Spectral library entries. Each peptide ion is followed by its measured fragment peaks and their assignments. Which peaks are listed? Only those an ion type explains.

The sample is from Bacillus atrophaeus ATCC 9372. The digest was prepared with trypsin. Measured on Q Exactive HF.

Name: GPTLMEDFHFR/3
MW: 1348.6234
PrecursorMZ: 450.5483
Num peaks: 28
104.053 39 imm(M)
110.072 18 imm(H)
120.080 30 imm(F)
127.086 100 a2
155.081 53 b2
175.119 43 y1
187.143 98 internal-TL-CO
197.128 16 internal-TL-H2O
215.138 30 internal-TL
228.133 11 a3
230.126 25 y3^2
233.095 18 internal-ME-CO
238.118 15 b3-H2O
256.129 17 b3
261.089 13 internal-ME
303.659 33 y4^2
305.159 20 y2-NH3
322.187 62 y2
376.115 14 internal-MED
416.689 16 y6-H2O^2
425.693 16 y6^2
459.243 39 y3
491.215 50 y7^2
547.760 15 y8^2
606.311 56 y4
721.339 63 y5
850.382 89 y6
981.418 87 y7
Est. probability: 0.99

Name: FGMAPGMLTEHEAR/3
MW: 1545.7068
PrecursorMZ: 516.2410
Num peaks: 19
110.072 10 imm(H)
120.081 100 imm(F)
155.081 15 internal-PG
175.119 13 y1
177.102 7 a2
189.068 10 internal-GM
205.096 19 b2
246.155 12 y2
286.121 12 internal-PGM
336.138 8 b3
512.257 10 y4
522.252 7 y9^2
570.776 40 y10^2
606.290 6 y11^2
641.304 14 y5
742.345 31 y6
855.422 16 y7
1043.490 16 y9
1140.547 7 y10
Est. probability: 0.99

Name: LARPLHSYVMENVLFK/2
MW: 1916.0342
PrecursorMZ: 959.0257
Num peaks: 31
147.112 18 y1
294.180 47 y2
341.228 17 b3
407.264 31 y3
469.770 7 b8^2
474.200 6 internal-VMEN
506.332 6 y4
519.296 18 b9^2
584.819 10 b10^2
620.380 9 y5
649.339 32 b11^2
683.850 7 y11^2
688.425 11 b6
697.846 7 b12-NH3^2
706.359 100 b12^2
747.377 8 b13-NH3^2
755.892 74 b13^2
812.432 27 b14^2
880.462 7 y7
885.971 14 b15^2
938.521 7 b8
950.511 13 parent-NH3^2
1037.588 17 b9
1168.630 9 b10
1297.659 9 b11
1411.708 10 b12
1482.796 18 a13
1510.794 22 b13
1576.841 7 y13
1595.878 13 a14
1623.883 26 b14
Est. probability: 0.99

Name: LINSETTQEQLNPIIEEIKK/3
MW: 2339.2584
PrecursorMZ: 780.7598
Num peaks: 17
199.180 100 a2
202.082 14 internal-NS
211.144 15 internal-PI
227.175 40 b2
228.135 17 internal-IN
230.113 12 internal-TQ
275.207 15 y2
341.218 21 b3
388.296 10 y3
582.313 11 internal-PIIEE
646.380 17 y5
759.458 15 y6
969.599 58 y8
1057.552 26 y18^2
1083.638 32 y9
1196.721 16 y10
1453.810 15 y12
Est. probability: 0.99

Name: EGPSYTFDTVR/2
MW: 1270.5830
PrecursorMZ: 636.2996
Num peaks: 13
102.055 10 a1
120.081 13 imm(F)
136.075 48 imm(Y)
157.096 16 internal-PS-CO
175.118 32 y1
185.092 17 internal-PS
353.144 16 b4-H2O
375.232 24 y3
490.258 13 y4
543.267 10 y9^2
738.377 100 y6
901.435 39 y7
988.467 22 y8
Est. probability: 0.99